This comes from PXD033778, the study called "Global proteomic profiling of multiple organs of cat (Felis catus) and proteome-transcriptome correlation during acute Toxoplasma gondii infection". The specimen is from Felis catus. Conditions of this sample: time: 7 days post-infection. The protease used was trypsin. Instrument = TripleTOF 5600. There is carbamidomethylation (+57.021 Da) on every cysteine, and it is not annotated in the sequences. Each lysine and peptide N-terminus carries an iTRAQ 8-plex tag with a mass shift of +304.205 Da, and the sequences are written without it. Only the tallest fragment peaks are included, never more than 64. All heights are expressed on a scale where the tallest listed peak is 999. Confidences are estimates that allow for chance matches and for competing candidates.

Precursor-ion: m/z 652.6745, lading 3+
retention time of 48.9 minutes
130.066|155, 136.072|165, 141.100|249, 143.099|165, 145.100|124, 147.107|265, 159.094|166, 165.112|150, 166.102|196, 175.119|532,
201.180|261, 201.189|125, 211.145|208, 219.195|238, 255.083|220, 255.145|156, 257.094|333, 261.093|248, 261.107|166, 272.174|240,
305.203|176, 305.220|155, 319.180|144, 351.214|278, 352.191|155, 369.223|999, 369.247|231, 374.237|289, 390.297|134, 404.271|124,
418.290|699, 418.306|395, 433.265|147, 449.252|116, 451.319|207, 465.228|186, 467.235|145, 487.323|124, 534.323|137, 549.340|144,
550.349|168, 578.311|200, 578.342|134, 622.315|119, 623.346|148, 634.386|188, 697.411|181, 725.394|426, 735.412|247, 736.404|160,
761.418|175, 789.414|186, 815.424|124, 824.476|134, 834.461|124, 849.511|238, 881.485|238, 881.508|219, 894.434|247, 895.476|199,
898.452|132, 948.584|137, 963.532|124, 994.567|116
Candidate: LCFVGLM[Oxidation]SMIDPPR
Match confidence: 50%
Alternatives: LCFVGLMSM[Oxidation]IDPPR (confidence 50%)
The doubt is over which residue is modified.
Observed mass: 1955.002 Da
Explained peaks under the best match: 175.119 [y(1)], 272.174 [y(2)], 369.223 [y(3)], 418.290 [b(1)], 725.394 [b(3)], 824.476 [b(4)], 881.485 [b(5)], 994.567 [b(6)], 255.145 [y(2)-17], 351.214 [y(3)-18], 352.191 [y(3)-17], 390.297 [a(1)], 697.411 [a(3)]